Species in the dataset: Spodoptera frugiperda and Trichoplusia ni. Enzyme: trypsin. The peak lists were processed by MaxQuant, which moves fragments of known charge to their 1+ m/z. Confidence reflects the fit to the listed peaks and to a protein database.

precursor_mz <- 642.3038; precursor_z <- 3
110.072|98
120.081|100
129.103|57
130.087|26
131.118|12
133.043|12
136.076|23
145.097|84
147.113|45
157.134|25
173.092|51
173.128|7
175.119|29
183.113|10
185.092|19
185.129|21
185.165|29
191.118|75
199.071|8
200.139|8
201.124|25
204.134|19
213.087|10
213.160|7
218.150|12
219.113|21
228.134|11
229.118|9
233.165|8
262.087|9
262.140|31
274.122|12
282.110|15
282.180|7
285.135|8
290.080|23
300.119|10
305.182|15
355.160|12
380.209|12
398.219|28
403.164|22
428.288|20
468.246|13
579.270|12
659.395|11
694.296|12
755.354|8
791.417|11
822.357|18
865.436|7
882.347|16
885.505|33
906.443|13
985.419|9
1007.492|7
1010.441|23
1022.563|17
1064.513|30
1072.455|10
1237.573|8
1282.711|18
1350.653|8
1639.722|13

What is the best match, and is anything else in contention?
TALC(cam)ELNIKEDNFDDK
Confidence in the match: 0.99

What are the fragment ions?
120.081 immonium F; 129.103 y1-H2O; 130.087 y1-NH3; 133.043 immonium C(cam); 145.097 a2; 147.113 y1; 173.092 b2; 262.140 y2; 403.164 int(LC(cam)E); 882.347 y7; 1010.441 y8; 1237.573 y10; 1350.653 y11; 1639.722 y13

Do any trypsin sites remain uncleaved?
n = 1; after K9.

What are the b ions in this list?
b2.

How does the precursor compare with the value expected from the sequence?
Taking 642.3034 as the calculated m/z, the error equals +0.6 ppm.